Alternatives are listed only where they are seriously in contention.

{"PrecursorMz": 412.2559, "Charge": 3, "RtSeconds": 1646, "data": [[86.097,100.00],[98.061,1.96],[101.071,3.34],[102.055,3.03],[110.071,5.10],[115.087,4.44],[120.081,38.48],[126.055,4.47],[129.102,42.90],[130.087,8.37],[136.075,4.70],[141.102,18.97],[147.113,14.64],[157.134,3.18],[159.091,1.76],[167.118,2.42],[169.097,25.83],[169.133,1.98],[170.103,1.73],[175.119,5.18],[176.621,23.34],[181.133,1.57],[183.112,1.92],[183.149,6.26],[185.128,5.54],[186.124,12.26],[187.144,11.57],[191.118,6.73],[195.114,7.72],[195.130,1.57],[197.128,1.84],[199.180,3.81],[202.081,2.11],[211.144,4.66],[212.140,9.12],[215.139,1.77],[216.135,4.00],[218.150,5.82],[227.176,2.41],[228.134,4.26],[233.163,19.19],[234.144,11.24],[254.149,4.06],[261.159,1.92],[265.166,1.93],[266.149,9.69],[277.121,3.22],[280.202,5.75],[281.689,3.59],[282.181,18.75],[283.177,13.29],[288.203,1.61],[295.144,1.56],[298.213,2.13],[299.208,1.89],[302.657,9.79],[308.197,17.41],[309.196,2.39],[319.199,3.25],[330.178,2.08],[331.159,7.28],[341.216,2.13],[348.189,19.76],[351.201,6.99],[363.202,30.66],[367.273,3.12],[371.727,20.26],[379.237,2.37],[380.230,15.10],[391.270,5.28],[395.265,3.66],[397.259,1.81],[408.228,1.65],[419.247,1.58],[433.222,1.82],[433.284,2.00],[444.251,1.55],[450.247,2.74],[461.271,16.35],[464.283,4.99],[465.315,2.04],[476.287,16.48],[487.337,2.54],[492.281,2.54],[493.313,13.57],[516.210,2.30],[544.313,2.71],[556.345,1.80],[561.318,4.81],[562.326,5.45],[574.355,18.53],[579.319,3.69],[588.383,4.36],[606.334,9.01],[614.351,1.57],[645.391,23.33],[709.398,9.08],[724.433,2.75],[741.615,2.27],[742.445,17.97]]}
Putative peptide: GKPPIPALLNSK
Certainty: 99%
Chemical formula: C57H99N15O15; Error: +1.1 ppm; Matched intensity: 64%; Protein match: Expressed conserved protein (EmuJ_000756700, A0A068YCT4); Order not shown by the fragments: G1-K2
Identified fragments: 147.113 y1, 234.144 y2, 348.189 y3, 461.271 y4, 574.355 y5, 645.391 y6, 742.445 y7, 371.727 y7++, 186.124 b2, 283.177 b3, 380.230 b4, 493.313 b5, 129.102 y1-H2O, 130.087 y1-NH3, 216.135 y2-H2O, 330.178 y3-H2O, 331.159 y3-NH3, 556.345 y5-H2O, 724.433 y7-H2O, 169.097 b2-NH3, 265.166 b3-H2O, 266.149 b3-NH3, 363.202 b4-NH3, 476.287 b5-NH3, 379.237 b8-NH3++, 465.315 a5, 157.134 int. AL-CO, 167.118 int. PP-CO, 183.149 int. PI-CO, 185.128 int. AL, 195.114 int. PP, 199.180 int. LL-CO, 202.081 int. NS, 211.144 int. PI, 227.176 int. LL, 228.134 int. LN, 282.181 int. IPA, 298.213 int. ALL, 308.197 int. PPI, 341.216 int. LLN, 395.265 int. IPAL, 86.097 Imm-L/I

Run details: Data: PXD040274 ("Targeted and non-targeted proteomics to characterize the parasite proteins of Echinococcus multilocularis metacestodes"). The sample was taken from Echinococcus multilocularis. Sample conditions: material: metacestode vesicle tissue; method: nanoLC C18, Q Exactive, data-dependent label-free. Protein digestion was performed with trypsin. Ions fragmented via HCD.